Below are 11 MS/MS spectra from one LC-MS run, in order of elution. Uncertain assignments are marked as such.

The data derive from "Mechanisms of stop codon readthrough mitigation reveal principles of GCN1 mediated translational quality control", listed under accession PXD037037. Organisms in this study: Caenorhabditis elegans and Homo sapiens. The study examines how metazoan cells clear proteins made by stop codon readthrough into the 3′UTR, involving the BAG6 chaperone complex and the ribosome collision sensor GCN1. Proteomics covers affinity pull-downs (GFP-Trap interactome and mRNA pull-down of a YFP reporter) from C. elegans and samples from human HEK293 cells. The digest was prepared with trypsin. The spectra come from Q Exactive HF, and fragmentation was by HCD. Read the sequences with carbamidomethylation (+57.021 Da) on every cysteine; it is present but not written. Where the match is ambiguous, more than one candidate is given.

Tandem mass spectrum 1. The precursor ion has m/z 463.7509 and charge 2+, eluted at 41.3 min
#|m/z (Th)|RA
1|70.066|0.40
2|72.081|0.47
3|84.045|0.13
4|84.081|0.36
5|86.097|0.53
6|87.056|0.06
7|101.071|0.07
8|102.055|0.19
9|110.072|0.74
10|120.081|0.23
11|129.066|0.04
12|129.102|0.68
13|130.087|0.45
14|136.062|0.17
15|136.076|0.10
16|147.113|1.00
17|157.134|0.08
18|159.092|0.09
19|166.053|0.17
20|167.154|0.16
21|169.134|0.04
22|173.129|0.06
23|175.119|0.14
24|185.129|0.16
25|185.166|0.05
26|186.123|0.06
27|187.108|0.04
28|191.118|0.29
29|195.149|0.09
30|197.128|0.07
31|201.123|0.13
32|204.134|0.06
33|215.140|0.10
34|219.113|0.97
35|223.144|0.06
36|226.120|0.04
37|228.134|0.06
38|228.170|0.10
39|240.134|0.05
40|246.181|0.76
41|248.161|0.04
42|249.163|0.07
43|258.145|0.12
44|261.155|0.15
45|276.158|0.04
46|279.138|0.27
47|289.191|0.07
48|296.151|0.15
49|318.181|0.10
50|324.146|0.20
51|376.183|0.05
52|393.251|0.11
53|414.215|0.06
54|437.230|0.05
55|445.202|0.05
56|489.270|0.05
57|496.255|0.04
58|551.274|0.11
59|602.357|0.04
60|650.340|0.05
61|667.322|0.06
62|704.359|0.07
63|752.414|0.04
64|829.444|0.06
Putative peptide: HWINVEK with an M+1 precursor (strong)
Protein's organism: Caenorhabditis elegans
Measured neutral mass: 925.487 Da (M+1 peak)
What each peak is: 147.11 y1 | 276.16 y2 | 489.27 y4 | 602.36 y5 | 324.15 b2 | 437.23 b3 | 551.27 b4 | 650.34 b5 | 129.10 y1-H2O | 130.09 y1-NH3 | 258.15 y2-H2O | 296.15 a2 | 414.22 WIN internal | 72.08 imm V | 84.05 imm E-H2O | 84.08 imm K-NH3 | 86.10 imm L/I | 87.06 imm N | 102.06 imm E | 110.07 imm H | 159.09 imm W

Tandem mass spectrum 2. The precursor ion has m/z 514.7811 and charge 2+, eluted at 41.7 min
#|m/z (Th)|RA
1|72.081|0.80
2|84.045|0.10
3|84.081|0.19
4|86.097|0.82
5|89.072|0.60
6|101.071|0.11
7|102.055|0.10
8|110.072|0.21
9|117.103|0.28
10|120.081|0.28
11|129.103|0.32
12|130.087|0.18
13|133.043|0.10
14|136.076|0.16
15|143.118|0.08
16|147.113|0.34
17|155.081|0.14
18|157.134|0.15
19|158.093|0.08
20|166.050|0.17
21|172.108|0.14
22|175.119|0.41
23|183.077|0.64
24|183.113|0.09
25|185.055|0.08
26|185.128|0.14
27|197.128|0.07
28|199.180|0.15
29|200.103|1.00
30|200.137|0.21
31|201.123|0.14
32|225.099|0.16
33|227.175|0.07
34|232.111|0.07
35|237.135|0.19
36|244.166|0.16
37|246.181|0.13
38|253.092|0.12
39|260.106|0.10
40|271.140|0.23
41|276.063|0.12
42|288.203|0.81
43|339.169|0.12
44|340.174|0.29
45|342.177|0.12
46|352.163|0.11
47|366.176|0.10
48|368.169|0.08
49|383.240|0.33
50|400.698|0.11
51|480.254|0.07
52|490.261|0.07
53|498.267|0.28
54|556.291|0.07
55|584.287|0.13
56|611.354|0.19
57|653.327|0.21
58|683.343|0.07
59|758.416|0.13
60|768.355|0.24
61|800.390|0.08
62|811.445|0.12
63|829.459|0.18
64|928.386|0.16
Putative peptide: AQAFLN(deam)HVK (very strong)
Protein's organism: Caenorhabditis elegans
Measured neutral mass: 1027.548 Da
What each peak is: 147.11 y1 | 246.18 y2 | 383.24 y3 | 498.27 y4 | 611.35 y5 | 758.42 y6 | 829.46 y7 | 200.10 b2 | 271.14 b3 | 129.10 y1-H2O | 130.09 y1-NH3 | 480.25 y4-H2O | 183.08 b2-NH3 | 172.11 a2 | 225.10 N(deam)H-CO internal | 237.14 HV internal | 253.09 N(deam)H internal | 352.16 N(deam)HV internal | 366.18 LN(deam)H internal | 72.08 imm V | 84.05 imm Q-NH3 | 84.08 imm K-NH3 | 86.10 imm L/I | 101.07 imm Q | 110.07 imm H | 120.08 imm F

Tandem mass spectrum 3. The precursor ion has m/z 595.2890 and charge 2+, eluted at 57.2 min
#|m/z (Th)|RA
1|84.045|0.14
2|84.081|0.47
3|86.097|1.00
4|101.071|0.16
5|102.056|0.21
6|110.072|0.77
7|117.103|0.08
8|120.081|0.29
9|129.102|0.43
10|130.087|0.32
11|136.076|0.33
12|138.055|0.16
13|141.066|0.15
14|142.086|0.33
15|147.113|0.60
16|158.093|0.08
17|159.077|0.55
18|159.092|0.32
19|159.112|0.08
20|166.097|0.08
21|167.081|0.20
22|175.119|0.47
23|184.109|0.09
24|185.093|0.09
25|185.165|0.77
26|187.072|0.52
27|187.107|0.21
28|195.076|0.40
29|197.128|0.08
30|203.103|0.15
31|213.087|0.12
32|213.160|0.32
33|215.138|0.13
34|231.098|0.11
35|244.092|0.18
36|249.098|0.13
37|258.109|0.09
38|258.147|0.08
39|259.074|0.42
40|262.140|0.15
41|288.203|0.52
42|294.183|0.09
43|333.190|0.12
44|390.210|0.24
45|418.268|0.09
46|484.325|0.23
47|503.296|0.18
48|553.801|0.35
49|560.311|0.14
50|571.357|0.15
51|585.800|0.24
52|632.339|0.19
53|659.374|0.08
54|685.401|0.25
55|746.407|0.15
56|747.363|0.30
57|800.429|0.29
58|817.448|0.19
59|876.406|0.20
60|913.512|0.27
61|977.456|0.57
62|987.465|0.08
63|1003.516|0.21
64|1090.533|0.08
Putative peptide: N(deam)AGEASVANIDK (very strong)
Protein's organism: Caenorhabditis elegans
Measured neutral mass: 1188.563 Da
What each peak is: 147.11 y1 | 262.14 y2 | 560.31 y5 | 659.37 y6 | 746.41 y7 | 817.45 y8 | 1003.52 y10 | 187.07 b2 | 244.09 b3 | 129.10 y1-H2O | 130.09 y1-NH3 | 800.43 y8-NH3 | 159.08 a2 | 258.11 AGE internal | 258.15 ASV internal | 84.05 imm E-H2O | 84.08 imm K-NH3 | 86.10 imm L/I | 102.06 imm E

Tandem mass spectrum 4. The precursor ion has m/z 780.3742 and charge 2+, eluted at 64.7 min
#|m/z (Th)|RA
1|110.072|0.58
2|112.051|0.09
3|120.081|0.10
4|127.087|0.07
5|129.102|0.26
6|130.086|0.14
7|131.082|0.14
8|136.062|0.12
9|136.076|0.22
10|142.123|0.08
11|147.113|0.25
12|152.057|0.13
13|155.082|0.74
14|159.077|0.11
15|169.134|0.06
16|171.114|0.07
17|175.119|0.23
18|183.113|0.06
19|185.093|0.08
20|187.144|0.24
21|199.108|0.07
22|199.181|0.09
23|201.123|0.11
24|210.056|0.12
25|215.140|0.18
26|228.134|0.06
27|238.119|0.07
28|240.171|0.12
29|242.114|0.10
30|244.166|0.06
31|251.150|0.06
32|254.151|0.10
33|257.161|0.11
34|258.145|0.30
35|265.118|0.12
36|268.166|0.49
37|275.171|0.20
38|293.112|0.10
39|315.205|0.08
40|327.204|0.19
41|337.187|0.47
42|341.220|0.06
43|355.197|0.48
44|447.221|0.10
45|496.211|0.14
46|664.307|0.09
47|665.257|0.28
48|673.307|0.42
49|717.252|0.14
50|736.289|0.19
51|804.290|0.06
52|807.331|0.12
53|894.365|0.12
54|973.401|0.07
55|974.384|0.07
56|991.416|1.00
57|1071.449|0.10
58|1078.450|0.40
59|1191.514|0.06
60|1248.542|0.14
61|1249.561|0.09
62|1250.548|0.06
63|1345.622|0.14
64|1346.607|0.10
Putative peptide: unidentified
Measured neutral mass: 1558.734 Da

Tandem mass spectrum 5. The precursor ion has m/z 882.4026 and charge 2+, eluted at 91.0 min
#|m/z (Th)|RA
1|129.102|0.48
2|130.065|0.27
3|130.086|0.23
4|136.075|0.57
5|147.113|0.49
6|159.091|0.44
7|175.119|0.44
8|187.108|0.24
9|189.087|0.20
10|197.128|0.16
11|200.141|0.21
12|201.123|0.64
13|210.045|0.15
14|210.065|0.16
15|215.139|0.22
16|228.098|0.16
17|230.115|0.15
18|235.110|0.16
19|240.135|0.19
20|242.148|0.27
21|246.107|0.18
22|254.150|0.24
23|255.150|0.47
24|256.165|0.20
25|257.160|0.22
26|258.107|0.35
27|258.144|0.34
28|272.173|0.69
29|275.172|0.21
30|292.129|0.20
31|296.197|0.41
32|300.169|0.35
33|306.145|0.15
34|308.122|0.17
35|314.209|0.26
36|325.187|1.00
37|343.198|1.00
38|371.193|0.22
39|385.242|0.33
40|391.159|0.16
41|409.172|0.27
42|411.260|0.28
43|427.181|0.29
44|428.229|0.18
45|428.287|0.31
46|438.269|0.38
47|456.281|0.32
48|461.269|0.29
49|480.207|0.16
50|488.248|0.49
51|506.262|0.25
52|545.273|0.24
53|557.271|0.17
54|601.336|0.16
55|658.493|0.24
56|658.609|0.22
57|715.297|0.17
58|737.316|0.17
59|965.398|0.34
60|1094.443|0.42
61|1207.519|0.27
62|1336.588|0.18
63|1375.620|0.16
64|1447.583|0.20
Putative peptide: WLQEIEN(deam)NCDSVQK (weak); WLQEIENN(deam)CDSVQK (very weak)
These differ only in where the modification sits.
Protein's organism: Caenorhabditis elegans
Measured neutral mass: 1762.791 Da
What each peak is (first sequence): 147.11 y1 | 275.17 y2 | 461.27 y4 | 965.40 y8 | 1094.44 y9 | 1207.52 y10 | 300.17 b2 | 428.23 b3 | 557.27 b4 | 129.10 y1-H2O | 130.09 y1-NH3 | 257.16 y2-H2O | 258.14 y2-NH3 | 1447.58 y12-NH3 | 272.17 a2 | 371.19 LQE internal | 159.09 imm W

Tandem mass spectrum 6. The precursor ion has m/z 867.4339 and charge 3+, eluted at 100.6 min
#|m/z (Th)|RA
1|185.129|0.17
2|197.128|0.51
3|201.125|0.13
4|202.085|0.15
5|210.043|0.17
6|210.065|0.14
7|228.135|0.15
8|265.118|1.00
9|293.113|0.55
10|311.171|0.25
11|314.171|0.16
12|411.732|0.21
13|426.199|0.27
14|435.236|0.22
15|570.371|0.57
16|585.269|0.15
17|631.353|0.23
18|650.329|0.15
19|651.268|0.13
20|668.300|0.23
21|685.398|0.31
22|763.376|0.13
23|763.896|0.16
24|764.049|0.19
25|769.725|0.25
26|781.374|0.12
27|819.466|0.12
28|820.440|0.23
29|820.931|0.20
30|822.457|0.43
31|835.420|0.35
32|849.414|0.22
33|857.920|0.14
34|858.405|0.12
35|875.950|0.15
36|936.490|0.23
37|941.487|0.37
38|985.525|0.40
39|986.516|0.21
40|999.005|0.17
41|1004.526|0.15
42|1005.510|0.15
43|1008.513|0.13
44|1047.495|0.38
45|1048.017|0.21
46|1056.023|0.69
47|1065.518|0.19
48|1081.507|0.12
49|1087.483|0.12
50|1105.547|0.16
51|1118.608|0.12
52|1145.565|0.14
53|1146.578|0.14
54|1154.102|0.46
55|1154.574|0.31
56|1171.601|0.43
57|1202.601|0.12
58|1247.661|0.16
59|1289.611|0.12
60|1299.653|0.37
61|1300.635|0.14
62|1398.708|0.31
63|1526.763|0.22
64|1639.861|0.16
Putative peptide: YEPVNDNQLQVQWYHDGRPLK with an M+1 precursor (very strong)
Protein's organism: Caenorhabditis elegans
Measured neutral mass: 2599.280 Da (M+1 peak)
What each peak is: 570.37 y5 | 685.40 y6 | 822.46 y7 | 411.73 y7++ | 985.53 y8 | 1171.60 y9 | 1299.65 y10 | 650.33 y10++ | 1398.71 y11 | 1526.76 y12 | 763.90 y12++ | 1639.86 y13 | 820.44 y13++ | 941.49 y15++ | 999.01 y16++ | 1056.02 y17++ | 1105.55 y18++ | 1154.10 y19++ | 769.73 y19+++ | 293.11 b2 | 1300.64 b11 | 1154.57 y9-NH3 | 875.95 y14-NH3++ | 1047.50 y17-NH3++ | 1145.57 y19-NH3++ | 585.27 b5-H2O | 265.12 a2 | 197.13 PV internal | 228.14 QV internal | 311.17 PVN internal | 426.20 PVND internal | 668.30 PVNDNQ internal

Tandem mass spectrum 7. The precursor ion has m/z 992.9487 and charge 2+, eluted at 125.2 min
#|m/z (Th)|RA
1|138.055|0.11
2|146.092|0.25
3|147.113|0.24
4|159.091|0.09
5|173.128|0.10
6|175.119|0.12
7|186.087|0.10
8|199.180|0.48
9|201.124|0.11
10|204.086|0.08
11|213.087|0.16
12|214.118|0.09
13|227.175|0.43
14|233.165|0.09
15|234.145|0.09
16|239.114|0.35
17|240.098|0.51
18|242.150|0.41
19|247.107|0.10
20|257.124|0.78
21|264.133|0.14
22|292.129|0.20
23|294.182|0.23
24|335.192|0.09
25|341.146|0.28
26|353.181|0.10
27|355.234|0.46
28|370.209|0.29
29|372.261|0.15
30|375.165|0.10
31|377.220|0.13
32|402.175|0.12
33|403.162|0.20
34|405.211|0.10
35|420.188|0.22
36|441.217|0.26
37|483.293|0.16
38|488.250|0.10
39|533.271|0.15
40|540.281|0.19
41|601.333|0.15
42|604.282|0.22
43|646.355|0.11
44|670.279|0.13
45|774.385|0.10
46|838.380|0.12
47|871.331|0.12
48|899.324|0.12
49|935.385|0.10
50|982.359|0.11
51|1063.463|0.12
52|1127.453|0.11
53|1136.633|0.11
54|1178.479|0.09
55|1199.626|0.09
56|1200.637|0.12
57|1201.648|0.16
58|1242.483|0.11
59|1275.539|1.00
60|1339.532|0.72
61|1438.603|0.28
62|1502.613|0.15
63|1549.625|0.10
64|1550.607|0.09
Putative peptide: ILQQYPDQ(deam)CSFYM(ox)FK (very strong)
Protein's organism: Caenorhabditis elegans
Measured neutral mass: 1983.883 Da
What each peak is: 147.11 y1 | 294.18 y2 | 441.22 y3 | 604.28 y4 | 838.38 y6 | 1127.45 y8 | 1242.48 y9 | 1339.53 y10 | 227.18 b2 | 355.23 b3 | 483.29 b4 | 646.36 b5 | 377.22 y3-CH4SO | 540.28 y4-CH4SO | 774.39 y6-CH4SO | 1178.48 y9-CH4SO | 1275.54 y10-CH4SO | 1438.60 y11-CH4SO | 199.18 a2 | 370.21 LQQ internal | 420.19 QQY internal | 533.27 LQQY internal

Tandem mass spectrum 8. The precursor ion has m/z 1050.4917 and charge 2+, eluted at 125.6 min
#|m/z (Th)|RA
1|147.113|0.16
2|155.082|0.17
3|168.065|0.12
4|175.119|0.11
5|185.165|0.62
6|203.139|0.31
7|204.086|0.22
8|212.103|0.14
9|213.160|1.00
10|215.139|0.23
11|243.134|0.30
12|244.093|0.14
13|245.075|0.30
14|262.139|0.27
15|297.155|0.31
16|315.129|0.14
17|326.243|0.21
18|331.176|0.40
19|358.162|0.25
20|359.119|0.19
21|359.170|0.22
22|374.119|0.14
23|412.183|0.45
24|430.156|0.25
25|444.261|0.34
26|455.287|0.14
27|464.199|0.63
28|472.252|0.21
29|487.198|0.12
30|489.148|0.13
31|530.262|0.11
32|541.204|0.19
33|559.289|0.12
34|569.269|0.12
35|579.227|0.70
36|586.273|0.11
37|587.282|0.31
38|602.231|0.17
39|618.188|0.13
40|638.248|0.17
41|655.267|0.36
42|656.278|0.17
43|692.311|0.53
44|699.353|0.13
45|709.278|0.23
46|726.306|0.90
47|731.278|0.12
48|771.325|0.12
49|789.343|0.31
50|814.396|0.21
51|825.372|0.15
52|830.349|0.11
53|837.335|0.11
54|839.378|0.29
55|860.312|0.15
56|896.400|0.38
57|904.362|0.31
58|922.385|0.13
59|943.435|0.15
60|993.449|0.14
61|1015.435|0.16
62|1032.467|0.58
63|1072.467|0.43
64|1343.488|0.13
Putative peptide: LVLEDEDEEPAQDENAVLA with an M+1 precursor (strong)
Protein's organism: Caenorhabditis elegans
Measured neutral mass: 2098.969 Da (M+1 peak)
What each peak is: 203.14 y2 | 213.16 b2 | 326.24 b3 | 455.29 b4 | 699.35 b6 | 814.40 b7 | 943.44 b8 | 1072.47 b9 | 185.17 a2

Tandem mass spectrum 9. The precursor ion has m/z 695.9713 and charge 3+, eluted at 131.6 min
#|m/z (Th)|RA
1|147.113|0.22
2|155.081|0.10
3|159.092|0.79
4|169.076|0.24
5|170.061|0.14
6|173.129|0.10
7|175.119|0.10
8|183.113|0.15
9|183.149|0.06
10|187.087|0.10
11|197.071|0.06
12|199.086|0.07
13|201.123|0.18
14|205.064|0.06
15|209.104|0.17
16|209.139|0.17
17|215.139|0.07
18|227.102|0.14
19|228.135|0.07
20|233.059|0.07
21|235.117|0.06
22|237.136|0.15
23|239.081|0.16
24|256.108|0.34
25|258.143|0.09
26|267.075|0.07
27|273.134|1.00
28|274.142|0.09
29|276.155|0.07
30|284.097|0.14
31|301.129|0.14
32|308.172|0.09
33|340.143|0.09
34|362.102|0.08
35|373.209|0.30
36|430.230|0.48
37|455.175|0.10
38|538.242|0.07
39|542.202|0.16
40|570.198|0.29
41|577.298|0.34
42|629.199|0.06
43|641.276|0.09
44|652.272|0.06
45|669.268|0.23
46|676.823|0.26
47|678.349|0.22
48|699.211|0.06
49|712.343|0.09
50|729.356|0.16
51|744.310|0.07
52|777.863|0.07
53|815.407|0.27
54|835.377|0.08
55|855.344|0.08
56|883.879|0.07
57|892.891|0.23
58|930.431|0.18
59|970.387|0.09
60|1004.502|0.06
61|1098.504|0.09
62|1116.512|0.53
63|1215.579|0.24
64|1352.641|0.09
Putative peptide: NWDDMAHVWDHTFGPEK with an M+1 precursor (very strong)
Protein's organism: Caenorhabditis elegans
Measured neutral mass: 2084.892 Da (M+1 peak)
What each peak is: 147.11 y1 | 276.16 y2 | 373.21 y3 | 430.23 y4 | 577.30 y5 | 678.35 y6 | 815.41 y7 | 930.43 y8 | 1116.51 y9 | 1215.58 y10 | 1352.64 y11 | 676.82 y11++ | 712.34 y12++ | 777.86 y13++ | 835.38 y14++ | 892.89 y15++ | 301.13 b2 | 258.14 y2-H2O | 1098.50 y9-H2O | 883.88 y15-H2O++ | 273.13 a2 | 155.08 GP internal | 209.10 AH internal | 209.14 HV-CO internal | 227.10 PE internal | 237.14 HV internal | 308.17 AHV internal | 340.14 MAH internal | 362.10 DDM internal | 538.24 HVWD internal | 159.09 imm W

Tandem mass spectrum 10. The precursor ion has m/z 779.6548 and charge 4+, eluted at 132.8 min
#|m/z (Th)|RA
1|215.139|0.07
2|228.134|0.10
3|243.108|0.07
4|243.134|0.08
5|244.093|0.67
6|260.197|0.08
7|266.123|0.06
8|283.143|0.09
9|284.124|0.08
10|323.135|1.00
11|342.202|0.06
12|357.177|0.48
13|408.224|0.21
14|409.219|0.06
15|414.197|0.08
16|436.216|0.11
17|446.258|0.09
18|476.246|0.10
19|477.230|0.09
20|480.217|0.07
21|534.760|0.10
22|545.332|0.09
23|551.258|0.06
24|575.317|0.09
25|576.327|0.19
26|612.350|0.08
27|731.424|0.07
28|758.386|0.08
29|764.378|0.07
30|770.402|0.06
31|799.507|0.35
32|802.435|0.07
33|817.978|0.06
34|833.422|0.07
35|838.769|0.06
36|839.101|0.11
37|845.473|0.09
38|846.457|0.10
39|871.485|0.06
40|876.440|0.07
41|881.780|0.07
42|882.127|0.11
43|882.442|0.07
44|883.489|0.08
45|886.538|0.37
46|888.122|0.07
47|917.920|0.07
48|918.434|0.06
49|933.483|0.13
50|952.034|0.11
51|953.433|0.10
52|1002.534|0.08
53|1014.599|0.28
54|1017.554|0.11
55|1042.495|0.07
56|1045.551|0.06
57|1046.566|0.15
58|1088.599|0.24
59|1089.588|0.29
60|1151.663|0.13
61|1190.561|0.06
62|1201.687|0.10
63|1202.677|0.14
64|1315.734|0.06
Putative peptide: EPNLEQNQQMHMLTLGVHQSPIVITTR with an M+1 precursor (strong)
Protein's organism: Caenorhabditis elegans
Measured neutral mass: 3114.590 Da (M+1 peak)
What each peak is: 799.51 y7 | 886.54 y8 | 1014.60 y9 | 1151.66 y10 | 576.33 y10++ | 817.98 y15++ | 883.49 y16++ | 952.03 y17++ | 1017.55 y18++ | 953.43 b8 | 323.14 b3-H2O | 436.22 b4-H2O | 1042.50 b18-NH3++ | 357.18 NLE internal

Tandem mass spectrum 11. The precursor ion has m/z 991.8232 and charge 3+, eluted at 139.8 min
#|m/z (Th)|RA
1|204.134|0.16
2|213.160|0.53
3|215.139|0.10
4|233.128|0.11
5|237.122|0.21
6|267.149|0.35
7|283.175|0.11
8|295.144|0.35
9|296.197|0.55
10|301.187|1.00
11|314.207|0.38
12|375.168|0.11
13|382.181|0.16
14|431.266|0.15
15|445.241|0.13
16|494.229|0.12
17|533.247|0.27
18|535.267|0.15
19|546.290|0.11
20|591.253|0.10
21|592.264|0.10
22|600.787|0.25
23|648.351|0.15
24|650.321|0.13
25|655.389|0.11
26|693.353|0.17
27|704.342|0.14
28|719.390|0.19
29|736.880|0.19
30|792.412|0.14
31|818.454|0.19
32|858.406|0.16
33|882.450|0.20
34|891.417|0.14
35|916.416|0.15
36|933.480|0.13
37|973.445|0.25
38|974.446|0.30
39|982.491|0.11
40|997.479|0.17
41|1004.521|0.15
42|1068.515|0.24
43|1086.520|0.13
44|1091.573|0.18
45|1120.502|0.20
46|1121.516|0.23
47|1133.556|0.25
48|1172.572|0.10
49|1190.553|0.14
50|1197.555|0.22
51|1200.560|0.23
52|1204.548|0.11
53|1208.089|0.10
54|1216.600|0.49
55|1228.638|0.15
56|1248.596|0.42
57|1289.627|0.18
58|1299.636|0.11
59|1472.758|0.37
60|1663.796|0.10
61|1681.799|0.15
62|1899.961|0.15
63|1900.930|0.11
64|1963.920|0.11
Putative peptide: VLTYPPSNHPLDEVNVEADYAINM(ox)VR with an M+1 precursor (strong)
Protein's organism: Caenorhabditis elegans
Measured neutral mass: 2972.448 Da (M+1 peak)
What each peak is: 535.27 y4 | 648.35 y5 | 719.39 y6 | 882.45 y7 | 997.48 y8 | 1068.52 y9 | 1197.56 y10 | 1248.60 y22++ | 213.16 b2 | 314.21 b3 | 655.39 y6-CH4SO | 818.45 y7-CH4SO | 933.48 y8-CH4SO | 1004.52 y9-CH4SO | 1133.56 y10-CH4SO | 1216.60 y22-CH4SO++ | 296.20 b3-H2O | 375.17 INM(ox) internal | 533.25 PPSNH internal